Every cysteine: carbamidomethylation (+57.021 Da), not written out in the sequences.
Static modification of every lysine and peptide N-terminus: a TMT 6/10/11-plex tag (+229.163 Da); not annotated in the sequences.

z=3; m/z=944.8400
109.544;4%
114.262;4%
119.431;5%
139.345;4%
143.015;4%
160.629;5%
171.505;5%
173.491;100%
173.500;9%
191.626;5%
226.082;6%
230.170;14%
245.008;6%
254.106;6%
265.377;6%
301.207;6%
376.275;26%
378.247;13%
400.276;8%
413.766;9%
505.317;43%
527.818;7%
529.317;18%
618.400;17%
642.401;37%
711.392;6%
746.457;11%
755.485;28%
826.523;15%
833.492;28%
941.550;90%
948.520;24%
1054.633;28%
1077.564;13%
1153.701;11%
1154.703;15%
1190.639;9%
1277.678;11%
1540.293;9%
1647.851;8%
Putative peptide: AVELLADIVQNCSLEDSQIEK, 0.99
Elemental formula: C116[13C]8H208N28[15N]2O42S; Monoisotopic mass: 2831.4992 Da; Error: -0.4 ppm; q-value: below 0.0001; Protein match: Cytochrome b-c1 complex subunit 1, mitochondrial (UQCRC1, A0A4X1T0P2); Position in protein: 151-171; Organism: Sus scrofa; Observed mass: 2831.498 Da; Order taken from the database: Q10-C12
What each peak is: {"376.275": "y1", "505.317": "y2", "618.400": "y3", "746.457": "y4", "833.492": "y5", "948.520": "y6", "1077.564": "y7", "1190.639": "y8", "1277.678": "y9", "301.207": "b1", "400.276": "b2", "529.317": "b3", "642.401": "b4", "755.485": "b5", "826.523": "b6", "941.550": "b7", "1054.633": "b8", "1153.701": "b9", "230.170": "tag ion", "1154.703": "b9+i"}

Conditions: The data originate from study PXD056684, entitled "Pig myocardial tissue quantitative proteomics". The sample was obtained from Sus scrofa domesticus. Experimental condition: strain: Large White; material: myocardial tissue. Protease: trypsin. Tandem mass spectra were obtained on Orbitrap Fusion by means of HCD fragmentation.